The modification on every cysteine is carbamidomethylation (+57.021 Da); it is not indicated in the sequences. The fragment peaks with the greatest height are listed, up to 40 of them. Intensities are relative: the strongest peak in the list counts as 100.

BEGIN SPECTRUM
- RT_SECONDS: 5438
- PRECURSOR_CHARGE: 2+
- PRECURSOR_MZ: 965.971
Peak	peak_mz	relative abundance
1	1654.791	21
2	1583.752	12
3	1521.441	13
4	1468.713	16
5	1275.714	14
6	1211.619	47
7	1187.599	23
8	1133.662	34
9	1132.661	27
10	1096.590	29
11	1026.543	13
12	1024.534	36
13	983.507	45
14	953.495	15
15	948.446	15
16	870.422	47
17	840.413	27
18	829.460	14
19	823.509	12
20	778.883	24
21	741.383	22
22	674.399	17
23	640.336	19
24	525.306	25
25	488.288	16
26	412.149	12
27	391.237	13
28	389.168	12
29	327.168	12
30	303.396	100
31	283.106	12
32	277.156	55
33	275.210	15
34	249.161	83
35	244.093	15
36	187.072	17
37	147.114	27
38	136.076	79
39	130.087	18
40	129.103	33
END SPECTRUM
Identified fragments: y1 = 147.114 | y2 = 275.210 | y4 = 525.306 | y5 = 640.336 | y6 = 741.383 | y7 = 870.422 | y8 = 983.507 | y9 = 1096.590 | y10 = 1211.619 | y12 = 1468.713 | y13 = 1583.752 | y14 = 1654.791 | b2 = 277.156 | b8 = 948.446 | y1-H2O = 129.103 | y1-NH3 = 130.087 | a2 = 249.161 | int(AD) = 187.072 | int(QD) = 244.093 | imm(Y) = 136.076
ID: YLADEQDLIETDSYKK
Assignment confidence: 99%
Modified residues: none; Intensity explained: 59%; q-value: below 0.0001

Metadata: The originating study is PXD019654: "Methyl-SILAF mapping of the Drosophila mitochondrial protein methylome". Source species: Drosophila melanogaster. The protease used was trypsin. Acquired with HCD fragmentation.